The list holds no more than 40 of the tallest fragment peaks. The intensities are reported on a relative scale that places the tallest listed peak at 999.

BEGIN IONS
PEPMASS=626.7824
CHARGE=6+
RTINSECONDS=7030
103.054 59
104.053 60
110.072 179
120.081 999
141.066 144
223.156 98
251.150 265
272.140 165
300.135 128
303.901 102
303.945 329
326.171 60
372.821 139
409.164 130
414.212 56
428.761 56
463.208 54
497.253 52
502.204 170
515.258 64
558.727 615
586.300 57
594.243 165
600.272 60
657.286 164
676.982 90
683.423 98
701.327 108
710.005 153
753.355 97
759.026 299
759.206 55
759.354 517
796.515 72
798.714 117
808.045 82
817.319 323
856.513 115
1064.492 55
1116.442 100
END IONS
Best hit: HLYTADMFTHGIQSAAHFVM[Oxidation]FFAPW[Oxidation]C[Carbamidomethyl]GHC[Carbamidomethyl]QR
Chance of being right: 0.50
Could also be: HLYTADM[Oxidation]FTHGIQSAAHFVMFFAPW[Oxidation]C[Carbamidomethyl]GHC[Carbamidomethyl]QR (prob. 0.20); HLYTADMFTHGIQSAAHFVM[Oxidation]FFAP[Oxidation]WC[Carbamidomethyl]GHC[Carbamidomethyl]QR (prob. 0.15); HLYTADM[Oxidation]FTHGIQSAAHFVM[Oxidation]FFAPWC[Carbamidomethyl]GHC[Carbamidomethyl]QR (prob. 0.10)
Source protein: Thioredoxin domain-containing protein 5 (Txndc5, Q91W90)
Measured neutral mass: 3754.651 Da
Peak assignments (first sequence): 120.081 -> imm F | 558.727 -> y8(2+) | 759.354 -> b20(3+) 13C | 817.319 -> y6 | 759.026 -> b20(3+) | 251.150 -> b2 | 110.072 -> imm H | 594.243 -> y9(2+) | 272.140 -> internal-PW[Oxidation]-28 | 657.286 -> y5 | 710.005 -> b19(3+) | 372.821 -> y8(3+) | 409.164 -> y6(2+) | 300.135 -> internal-PW[Oxidation] | 701.327 -> b6 | 1116.442 -> y8 | 223.156 -> a2 | 676.982 -> b18(3+) | 808.045 -> b21(3+) | 515.258 -> b4 | 104.053 -> imm M | 600.272 -> y4 | 586.300 -> b5 | 414.212 -> b3 | 1064.492 -> b19(2+) | 463.208 -> y3 | 497.253 -> b4-18

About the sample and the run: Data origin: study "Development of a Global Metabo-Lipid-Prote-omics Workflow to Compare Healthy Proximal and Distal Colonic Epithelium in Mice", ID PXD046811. The sample material stems from Mus musculus. Sample details: genotype: wild type; health: healthy. Digest: trypsin. Measured on Q Exactive HF-X (HCD).